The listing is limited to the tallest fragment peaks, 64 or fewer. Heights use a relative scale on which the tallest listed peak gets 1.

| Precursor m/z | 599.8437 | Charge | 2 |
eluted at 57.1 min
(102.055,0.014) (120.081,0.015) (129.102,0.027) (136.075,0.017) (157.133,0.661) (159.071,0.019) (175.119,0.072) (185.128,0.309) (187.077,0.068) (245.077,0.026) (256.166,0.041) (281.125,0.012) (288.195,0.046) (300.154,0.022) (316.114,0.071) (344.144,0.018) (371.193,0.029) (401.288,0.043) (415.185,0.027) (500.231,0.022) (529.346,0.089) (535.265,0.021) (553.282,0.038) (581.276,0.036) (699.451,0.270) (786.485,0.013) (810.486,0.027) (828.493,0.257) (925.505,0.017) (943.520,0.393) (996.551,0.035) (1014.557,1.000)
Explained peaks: 175.12 is y1 +R, 401.29 is y3 +IL, 529.35 is y4 +Q, 699.45 is y6 +VA, 828.49 is y7 +E, 943.52 is y8 +D, 1014.56 is y9 +A, 185.13 is b2 +AI, 256.17 is b3 +A, 371.19 is b4 +D, 500.23 is b5 +E, 810.49 is y7-H2O, 925.51 is y8-H2O, 996.55 is y9-H2O, 157.13 is a2, 245.08 is int. DE, 300.15 is int. IAD, 316.11 is int. ADE, 344.14 is int. DEV, 415.19 is int. ADEV, 102.06 is immonium E
Top candidate: AIADEVAQILR, confident, 99%
Elemental formula: C52H91N15O17
Share of listed intensity explained: 92%
Order taken from the database: A1-I2, V6-A7

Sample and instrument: Enzyme: trypsin.